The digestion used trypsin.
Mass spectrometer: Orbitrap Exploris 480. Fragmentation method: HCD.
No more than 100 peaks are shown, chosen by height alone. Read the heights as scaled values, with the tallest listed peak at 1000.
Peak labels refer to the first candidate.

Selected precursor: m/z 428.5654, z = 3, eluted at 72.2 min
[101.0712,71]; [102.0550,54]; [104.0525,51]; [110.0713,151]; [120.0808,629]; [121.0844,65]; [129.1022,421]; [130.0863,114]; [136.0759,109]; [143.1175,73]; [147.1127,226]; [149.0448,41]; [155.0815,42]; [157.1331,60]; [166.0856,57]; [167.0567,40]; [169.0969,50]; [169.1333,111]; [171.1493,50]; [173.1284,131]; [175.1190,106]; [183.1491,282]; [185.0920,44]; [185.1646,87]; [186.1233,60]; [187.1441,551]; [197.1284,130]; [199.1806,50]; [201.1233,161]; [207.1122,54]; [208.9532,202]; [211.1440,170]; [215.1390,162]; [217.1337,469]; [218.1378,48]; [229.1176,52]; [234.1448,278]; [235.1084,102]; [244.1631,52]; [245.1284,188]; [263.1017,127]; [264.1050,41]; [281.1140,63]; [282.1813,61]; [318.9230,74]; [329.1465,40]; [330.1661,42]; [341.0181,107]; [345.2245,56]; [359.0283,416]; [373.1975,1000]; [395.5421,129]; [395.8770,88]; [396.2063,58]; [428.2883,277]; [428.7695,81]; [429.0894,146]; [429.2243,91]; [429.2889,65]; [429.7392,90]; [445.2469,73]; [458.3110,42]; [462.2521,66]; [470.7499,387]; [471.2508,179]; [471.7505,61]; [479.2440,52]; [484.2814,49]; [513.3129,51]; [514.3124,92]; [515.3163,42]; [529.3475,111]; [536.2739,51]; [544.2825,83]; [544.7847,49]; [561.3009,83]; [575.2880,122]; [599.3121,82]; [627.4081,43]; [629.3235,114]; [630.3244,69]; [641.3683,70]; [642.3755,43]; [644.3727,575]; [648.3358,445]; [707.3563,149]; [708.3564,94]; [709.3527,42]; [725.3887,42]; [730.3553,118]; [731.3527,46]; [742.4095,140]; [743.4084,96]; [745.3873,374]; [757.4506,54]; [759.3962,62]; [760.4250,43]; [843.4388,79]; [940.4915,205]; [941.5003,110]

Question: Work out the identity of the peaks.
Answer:
ion	m/z
y1	147.1127
y2	234.1448
y4	462.2521
y5	599.3121
y6	730.3553
y7	843.4388
y8	940.4915
y8^2	470.7499
y9^2	544.2825
y10^3	395.5421
b2	197.1284
y1-18	129.1022
y1-17	130.0863
y3-18^2	166.0856
a2	169.1333
int(PLMH)	479.2440
int(PLMHID)	707.3563
imm(M)	104.0525
imm(H)	110.0713
imm(F)	120.0808
imm(F) 13C	121.0844
y10^3 13C	395.8770
y8^2 13C	471.2508
y8^2 13C2	471.7505
y9^2 13C	544.7847
int(PLMHID) 13C	708.3564
y6 13C	731.3527
y8 13C	941.5003

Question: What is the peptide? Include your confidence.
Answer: VPFPLMHIDSK (prob. 99%)